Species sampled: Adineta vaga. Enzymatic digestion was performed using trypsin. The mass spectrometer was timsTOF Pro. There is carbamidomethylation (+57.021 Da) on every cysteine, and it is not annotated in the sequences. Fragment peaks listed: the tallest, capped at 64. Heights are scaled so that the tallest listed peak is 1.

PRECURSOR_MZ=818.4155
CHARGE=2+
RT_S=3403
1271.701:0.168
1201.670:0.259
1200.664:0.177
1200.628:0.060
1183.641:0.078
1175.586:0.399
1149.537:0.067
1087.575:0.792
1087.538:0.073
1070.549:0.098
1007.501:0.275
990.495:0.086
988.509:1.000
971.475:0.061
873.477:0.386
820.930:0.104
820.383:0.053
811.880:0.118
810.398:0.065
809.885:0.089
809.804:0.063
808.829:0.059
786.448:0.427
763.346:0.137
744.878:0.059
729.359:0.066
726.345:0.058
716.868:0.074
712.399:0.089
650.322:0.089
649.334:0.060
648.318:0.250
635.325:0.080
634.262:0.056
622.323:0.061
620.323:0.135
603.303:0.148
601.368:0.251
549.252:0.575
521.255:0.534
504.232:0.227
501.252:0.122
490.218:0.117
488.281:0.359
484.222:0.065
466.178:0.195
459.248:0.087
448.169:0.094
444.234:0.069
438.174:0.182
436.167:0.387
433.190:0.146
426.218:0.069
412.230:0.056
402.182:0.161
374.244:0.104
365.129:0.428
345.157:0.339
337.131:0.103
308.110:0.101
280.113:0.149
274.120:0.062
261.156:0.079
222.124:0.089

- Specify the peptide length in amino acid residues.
  It has 15 residues.

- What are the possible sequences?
  FGCALVDSGQLNLNK 99%

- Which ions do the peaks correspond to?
  261.156 -> y2; 374.244 -> y3; 488.281 -> y4; 601.368 -> y5; 786.448 -> y7; 873.477 -> y8; 988.509 -> y9; 1087.575 -> y10; 1200.664 -> y11; 1271.701 -> y12; 744.878 -> y14^2; 365.129 -> b3; 436.167 -> b4; 549.252 -> b5; 648.318 -> b6; 763.346 -> b7; 712.399 -> y6-17; 971.475 -> y9-17; 1070.549 -> y10-17; 1183.641 -> y11-17; 337.131 -> a3; 521.255 -> a5; 620.323 -> a6; 345.157 -> internal CAL; 402.182 -> internal GCAL; 1201.670 -> y11+i

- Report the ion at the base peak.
  The signal at m/z 988.509 corresponds to y9, namely the last 9 residues (DSGQLNLNK), charge 1+.

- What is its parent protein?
  tRNA-guanine(15) transglycosylase-like domain-containing protein (XAT740_LOCUS19412, A0A814QLY5, Adineta ricciae), residues 152 to 166 (other genes whose proteins hold it: 4).

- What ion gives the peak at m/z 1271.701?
  m/z 1271.701 is identified as y12, representing the last 12 residues (ALVDSGQLNLNK), charge 1+.

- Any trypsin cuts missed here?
  Count: 0.